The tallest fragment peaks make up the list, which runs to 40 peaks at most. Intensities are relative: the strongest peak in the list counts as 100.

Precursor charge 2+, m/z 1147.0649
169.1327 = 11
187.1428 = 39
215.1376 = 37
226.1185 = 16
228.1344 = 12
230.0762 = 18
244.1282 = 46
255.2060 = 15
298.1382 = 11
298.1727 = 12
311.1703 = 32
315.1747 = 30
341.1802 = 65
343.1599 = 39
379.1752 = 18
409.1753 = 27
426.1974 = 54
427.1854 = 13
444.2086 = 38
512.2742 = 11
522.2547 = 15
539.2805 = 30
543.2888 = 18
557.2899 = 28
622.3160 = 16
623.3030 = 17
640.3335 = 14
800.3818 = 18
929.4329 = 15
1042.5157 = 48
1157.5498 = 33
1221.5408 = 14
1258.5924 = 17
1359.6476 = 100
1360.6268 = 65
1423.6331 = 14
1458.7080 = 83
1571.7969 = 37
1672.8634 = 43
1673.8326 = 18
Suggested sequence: TLDNLTIVTTDLEQEVEGM[+15.9949]R, 0.90
Modified residues: oxidation on M19
Intensity explained: 49%
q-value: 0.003
Protein: Keratin, type I cytoskeletal 23 (KRT23, Q9C075)
Marked peaks:
379.1752 y3
1221.5408 y10
1423.6331 y12
215.1376 b2
444.2086 b4
557.2899 b5
315.1747 y3-CH4SO
543.2888 y5-CH4SO
929.4329 y8-CH4SO
1042.5157 y9-CH4SO
1258.5924 y11-CH4SO
1458.7080 y13-CH4SO
1571.7969 y14-CH4SO
426.1974 b4-H2O
427.1854 b4-NH3
539.2805 b5-H2O
640.3335 b6-H2O
187.1428 a2
343.1599 LDN internal

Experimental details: Biological source: Homo sapiens. Digestion: trypsin. Instrument: LTQ Orbitrap Velos.